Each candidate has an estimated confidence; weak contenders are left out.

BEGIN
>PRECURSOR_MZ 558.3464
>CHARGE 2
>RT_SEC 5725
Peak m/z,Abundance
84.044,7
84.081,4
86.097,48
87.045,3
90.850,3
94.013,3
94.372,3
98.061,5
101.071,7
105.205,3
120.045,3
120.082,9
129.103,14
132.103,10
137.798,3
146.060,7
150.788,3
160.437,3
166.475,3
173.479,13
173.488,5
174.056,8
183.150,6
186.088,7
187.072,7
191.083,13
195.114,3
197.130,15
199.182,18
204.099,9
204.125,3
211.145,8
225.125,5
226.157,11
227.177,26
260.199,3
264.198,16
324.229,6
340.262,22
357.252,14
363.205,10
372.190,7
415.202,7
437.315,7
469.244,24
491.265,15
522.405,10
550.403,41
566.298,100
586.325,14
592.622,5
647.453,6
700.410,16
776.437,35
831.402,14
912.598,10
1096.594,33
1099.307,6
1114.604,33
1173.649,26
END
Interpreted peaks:
204.099,y(2) +QG
372.190,y(4) +PA
469.244,y(5) +P
566.298,y(6) +P
776.437,y(8) +PL
227.177,b(2) +LL
340.262,b(3) +L
437.315,b(4) +P
550.403,b(5) +L
647.453,b(6) +P
912.598,b(9) +PPA
186.088,y(2)-H2O
187.072,y(2)-NH3
199.182,a(2)
522.405,a(5)
183.150,internal-LP-CO
195.114,internal-PP
211.145,internal-LP
324.229,internal-LLP
363.205,internal-PPPA
491.265,internal-PPPAQ
84.044,Imm-Q-NH3
86.097,Imm-L/I
101.071,Imm-Q
Possible peptides:
* LLLPLPPPAQG (0.99)
Molecular formula: C54H90N12O13
Calculated monoisotopic mass: 1114.6750 Da
Matched intensity: 56%
Backbone bonds with an ion: 7 of 10
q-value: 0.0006
Protein match: PILR alpha-associated neural protein (PIANP, Q8IYJ0)
Neutral mass: 1114.678 Da

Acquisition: In terms of species, the sample is from Homo sapiens. The sample: run type: fraction series; strain: SK-N-MC expressing HLA-A*02:01; material: cells; health: Ewing sarcoma; treatment: untreated; extract: HLA class I peptides (bb7.2 immunoprecipitation); fraction: 7. The experiment did not involve protease digestion of the sample. MS instrument: Orbitrap Fusion.